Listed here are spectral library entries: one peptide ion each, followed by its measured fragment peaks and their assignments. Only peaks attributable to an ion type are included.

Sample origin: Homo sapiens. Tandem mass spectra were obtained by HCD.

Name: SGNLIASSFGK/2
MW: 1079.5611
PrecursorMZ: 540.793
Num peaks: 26
117.067 3 a2
120.082 5 F immonium
129.103 11 y1-H2O
130.087 2 y1-NH3
145.062 11 b2
147.114 2 y1
185.130 2 internal IA
186.125 3 y2-H2O
200.141 12 internal NL-CO
204.136 15 y2
228.136 3 internal NL
231.110 3 a3
259.106 67 b3
344.195 18 a4
351.204 14 y3
354.181 3 b4-H2O
355.164 5 b4-NH3
372.190 28 b4
438.239 9 y4
525.269 23 y5
578.297 2 y6-H2O
596.308 100 y6
691.384 2 y7-H2O
709.393 76 y7
822.478 20 y8
936.526 2 y9
Conf.: 0.99

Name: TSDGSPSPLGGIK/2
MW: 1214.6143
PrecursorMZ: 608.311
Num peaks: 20
129.102 14 y1-H2O
130.085 7 y1-NH3
147.112 23 y1
161.091 29 a2
171.076 8 b2-H2O
189.086 26 b2
260.086 12 internal SDG
286.103 11 b3-H2O
304.113 7 b3
361.136 5 b4
374.239 8 y4
384.733 17 y8^2+
430.154 11 b5-H2O
448.170 7 b5
584.375 26 y6
599.302 9 prec-H2O^2+
768.458 100 y8
855.494 14 y9
912.510 27 y10
1027.537 45 y11
Conf.: 0.99

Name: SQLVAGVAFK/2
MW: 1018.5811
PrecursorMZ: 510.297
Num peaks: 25
120.081 4 F immonium
129.102 8 y1-H2O
130.086 4 y1-NH3
147.113 8 y1
185.165 5 internal LV-CO
188.103 4 a2
198.087 4 b2-H2O
199.071 12 b2-NH3
213.159 3 internal LV
216.098 100 b2
228.134 10 internal VAG
276.170 3 y2-H2O
294.180 17 y2
299.171 9 internal AGVA
312.155 6 b3-NH3
327.202 2 internal VAGV
329.181 25 b3
341.218 6 internal QLV
365.218 24 y3
464.290 3 y4
521.308 23 y5
592.345 58 y6
691.413 59 y7
804.496 73 y8
915.527 7 y9-NH3
Conf.: 0.99

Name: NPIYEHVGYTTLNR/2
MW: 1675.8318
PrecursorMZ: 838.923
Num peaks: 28
136.076 5 Y immonium
183.150 6 internal PI-CO
195.077 6 b2-NH3
211.145 7 internal PI
212.103 17 b2
228.134 7 internal LN
307.178 28 b3-H2O
308.160 45 b3-NH3
325.187 42 b3
430.171 5 internal YEH
471.227 6 b4-NH3
488.253 5 b4
530.780 5 y9^2+
604.344 16 y5
617.296 5 b5
640.315 6 internal PIYEH
726.356 7 a6
737.325 5 b6-NH3
754.352 8 b6
767.410 7 y6
807.413 6 y7-NH3
824.428 100 y7
830.423 6 prec-NH3^2+
853.423 7 b7
923.498 66 y8
1060.554 65 y9
1189.611 38 y10
1352.660 55 y11
Conf.: 0.99